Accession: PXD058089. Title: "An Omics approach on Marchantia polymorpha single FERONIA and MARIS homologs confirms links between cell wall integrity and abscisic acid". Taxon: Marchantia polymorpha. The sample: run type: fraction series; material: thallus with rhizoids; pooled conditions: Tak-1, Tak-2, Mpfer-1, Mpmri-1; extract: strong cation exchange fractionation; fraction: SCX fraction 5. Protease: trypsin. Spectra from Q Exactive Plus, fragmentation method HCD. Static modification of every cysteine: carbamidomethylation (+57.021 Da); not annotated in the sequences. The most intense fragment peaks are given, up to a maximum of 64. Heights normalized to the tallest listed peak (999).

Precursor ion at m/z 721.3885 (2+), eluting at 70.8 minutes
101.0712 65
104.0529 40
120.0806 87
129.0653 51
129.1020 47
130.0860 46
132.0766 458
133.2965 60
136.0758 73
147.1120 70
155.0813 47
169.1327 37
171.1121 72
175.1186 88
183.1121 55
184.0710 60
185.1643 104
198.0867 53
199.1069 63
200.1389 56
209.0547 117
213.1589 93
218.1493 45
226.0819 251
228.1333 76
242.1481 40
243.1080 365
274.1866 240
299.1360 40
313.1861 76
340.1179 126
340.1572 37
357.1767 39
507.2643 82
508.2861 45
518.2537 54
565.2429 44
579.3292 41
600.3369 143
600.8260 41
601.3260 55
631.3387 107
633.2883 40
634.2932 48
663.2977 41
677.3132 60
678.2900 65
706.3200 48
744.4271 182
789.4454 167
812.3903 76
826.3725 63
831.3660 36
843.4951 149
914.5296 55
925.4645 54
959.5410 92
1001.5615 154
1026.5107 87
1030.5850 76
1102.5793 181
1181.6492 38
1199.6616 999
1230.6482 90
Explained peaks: y1 175.12 | y2 274.19 | y4 518.25 | y5 631.34 | y6 744.43 | y7 843.50 | y8 914.53 | y9 1001.56 | y11 1199.66 | y11^2 600.34 | b2 243.11 | b3 340.16 | y11-18 1181.65 | b2-17 226.08 | int AV 171.11 | int VI-28 185.16 | int PT 199.11 | int VI 213.16 | int PTSA 357.18 | Q immonium 101.07
Peptide call: NQPTSAVILEDVR
Probability correct: 99%
PTMs: none
Chemical formula: C61H104N18O22
Precursor mass error: +3.6 ppm
Cleavages seen: 10 of 12
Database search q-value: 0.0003
Protein: Acyl-CoA dehydrogenase (AXG93_960s1360, A0A176VF98)
Position in protein: 261-273
Residues the ladder does not order: N1-Q2, E10-D11